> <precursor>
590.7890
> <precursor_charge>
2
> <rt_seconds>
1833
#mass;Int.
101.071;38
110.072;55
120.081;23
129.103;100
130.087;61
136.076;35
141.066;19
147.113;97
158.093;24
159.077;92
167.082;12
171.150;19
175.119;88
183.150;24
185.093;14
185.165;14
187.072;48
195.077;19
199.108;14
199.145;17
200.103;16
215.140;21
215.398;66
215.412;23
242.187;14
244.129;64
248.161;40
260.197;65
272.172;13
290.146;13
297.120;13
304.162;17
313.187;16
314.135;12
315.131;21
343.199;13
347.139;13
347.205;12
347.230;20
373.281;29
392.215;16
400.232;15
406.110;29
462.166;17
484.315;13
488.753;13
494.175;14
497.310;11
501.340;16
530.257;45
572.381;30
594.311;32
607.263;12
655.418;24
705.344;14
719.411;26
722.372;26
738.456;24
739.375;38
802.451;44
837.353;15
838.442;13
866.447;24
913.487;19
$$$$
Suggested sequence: DAQM[Oxidation]M[Oxidation]AQILK (prob. 99%)
Theoretical neutral mass: 1179.5628 Da | Error: +0.6 ppm | Backbone bonds with an ion: 8 of 9 | Taxon: Homo sapiens | Order not shown by the fragments: D1-A2
Matched peaks: 101.07 is Imm-Q | 129.10 is y1-H2O | 130.09 is y1-NH3 | 147.11 is y1 | 159.08 is a2 | 187.07 is b2 | 242.19 is y2-H2O | 260.20 is y2 | 297.12 is b3-H2O | 313.19 is internal AQI | 315.13 is b3 | 347.14 is internal AQM[Oxidation] | 373.28 is y3 | 462.17 is b4 | 484.32 is y4-NH3 | 494.18 is internal AQM[Oxidation]M[Oxidation] | 501.34 is y4 | 572.38 is y5 | 655.42 is y6-CH4SO | 719.41 is y6 | 802.45 is y7-CH4SO | 866.45 is y7

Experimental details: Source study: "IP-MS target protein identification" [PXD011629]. Experimental condition: material: SDS-PAGE gel band of immunoprecipitate; treatment: immunoprecipitation with monoclonal antibody; extract: antibody pull-down, in-gel digest. Digestion enzyme: trypsin. The spectra were recorded with HCD fragmentation.